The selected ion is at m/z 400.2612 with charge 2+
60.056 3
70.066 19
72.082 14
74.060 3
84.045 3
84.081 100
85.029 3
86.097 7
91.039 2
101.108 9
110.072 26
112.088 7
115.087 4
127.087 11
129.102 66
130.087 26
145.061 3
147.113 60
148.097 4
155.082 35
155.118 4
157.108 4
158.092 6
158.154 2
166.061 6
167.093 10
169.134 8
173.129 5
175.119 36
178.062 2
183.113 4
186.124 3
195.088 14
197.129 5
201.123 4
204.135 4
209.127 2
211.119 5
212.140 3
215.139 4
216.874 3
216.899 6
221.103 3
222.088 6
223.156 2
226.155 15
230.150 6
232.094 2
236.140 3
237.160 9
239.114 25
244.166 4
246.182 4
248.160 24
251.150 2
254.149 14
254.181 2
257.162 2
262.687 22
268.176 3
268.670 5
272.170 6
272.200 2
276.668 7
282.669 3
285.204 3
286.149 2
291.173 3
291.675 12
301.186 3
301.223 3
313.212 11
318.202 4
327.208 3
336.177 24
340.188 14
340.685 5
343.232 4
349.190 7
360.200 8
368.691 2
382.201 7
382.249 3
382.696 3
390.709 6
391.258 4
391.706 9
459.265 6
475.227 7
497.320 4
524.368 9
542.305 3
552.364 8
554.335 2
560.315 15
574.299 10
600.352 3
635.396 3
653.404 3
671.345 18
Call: RKPAVTK
Match confidence: 0.85
Lower-ranked matches: none close
Formula: C35H66N12O9; Calculated mass: 798.5076 Da; Explained intensity: 40%; Cleavages seen: 3 of 6; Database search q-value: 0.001; Measured neutral mass: 798.508 Da; Residues the ladder does not order: R1-K2, P3-V5
Peaks accounted for: y1 (147.113); y2 (248.160); b2 (285.204); b5 (552.364); b6 (653.404); b6(2+) (327.208); y1-18 (129.102); y1-17 (130.087); y2-18 (230.150); y4-17(2+) (201.123); b2-17 (268.176); b6-18 (635.396); b6-18(2+) (318.202); a5 (524.368); precursor-18(2+) (391.258); imm(P) (70.066); imm(V) (72.082); imm(T) (74.060); imm(K-17) (84.081); imm(K) (101.108); imm(R-17) (112.088)

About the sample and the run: Sample: Mus musculus. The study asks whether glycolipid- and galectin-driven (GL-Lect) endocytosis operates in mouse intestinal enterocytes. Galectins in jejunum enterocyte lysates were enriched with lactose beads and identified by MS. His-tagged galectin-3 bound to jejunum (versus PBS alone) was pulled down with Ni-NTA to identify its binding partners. Digest: trypsin. Which fragmentation method? HCD.